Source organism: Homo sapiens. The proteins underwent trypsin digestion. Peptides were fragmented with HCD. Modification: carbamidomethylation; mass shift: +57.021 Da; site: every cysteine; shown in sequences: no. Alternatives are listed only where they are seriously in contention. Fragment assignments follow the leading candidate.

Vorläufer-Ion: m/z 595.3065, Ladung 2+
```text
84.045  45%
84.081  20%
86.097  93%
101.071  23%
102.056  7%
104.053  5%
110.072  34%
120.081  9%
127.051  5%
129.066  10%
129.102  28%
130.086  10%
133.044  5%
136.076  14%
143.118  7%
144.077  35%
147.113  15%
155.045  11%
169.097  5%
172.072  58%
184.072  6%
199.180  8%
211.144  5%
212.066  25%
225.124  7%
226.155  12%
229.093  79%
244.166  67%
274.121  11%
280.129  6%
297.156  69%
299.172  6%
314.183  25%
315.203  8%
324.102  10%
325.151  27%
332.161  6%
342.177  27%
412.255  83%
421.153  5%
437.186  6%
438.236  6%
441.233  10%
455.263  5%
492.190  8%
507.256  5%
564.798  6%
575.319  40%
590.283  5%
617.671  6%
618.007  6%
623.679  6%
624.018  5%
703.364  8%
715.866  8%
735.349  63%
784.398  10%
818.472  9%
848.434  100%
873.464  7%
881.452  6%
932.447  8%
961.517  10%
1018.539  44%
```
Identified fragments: 147.113 y1+ +K; 244.166 y2+ +P; 315.203 y3+ +A; 412.255 y4+ +P; 575.319 y5+ +Y; 735.349 y6+ +C; 848.434 y7+ +L; 961.517 y8+ +I; 1018.539 y9+ +G; 172.072 b1+ +[Carbamyl]-Q; 229.093 b2+ +G; 342.177 b3+ +I; 455.263 b4+ +L; 129.102 y1-H2O+; 130.086 y1-NH3+; 226.155 y2-H2O+; 212.066 b2-NH3+; 325.151 b3-NH3+; 438.236 b4-NH3+; 144.077 a1+; 314.183 a3+; 169.097 internal PA; 274.121 internal LC; 324.102 internal CY; 332.161 internal YPA; 421.153 internal CYP; 437.186 internal LCY; 492.190 internal CYPA; 84.045 imm. Q-NH3; 84.081 imm. K-NH3; 86.097 imm. L/I; 101.071 imm. Q; 133.044 imm. C(cam); 136.076 imm. Y
Leading candidate: [Carbamyl]-QGILCYPAPK, 99%
Mods: carbamylation on the N-terminus
Chemical formula: C53H84N14O15S
Precursor mass error: +1.9 ppm
Intensity explained: 77%
Bond coverage: 9 of 9
Source protein: Methyl-CpG-binding domain protein 1 (MBD1, Q9UIS9)
Residues: 66-75
Precursor neutral mass: 1188.598 Da
Order not shown by the fragments: none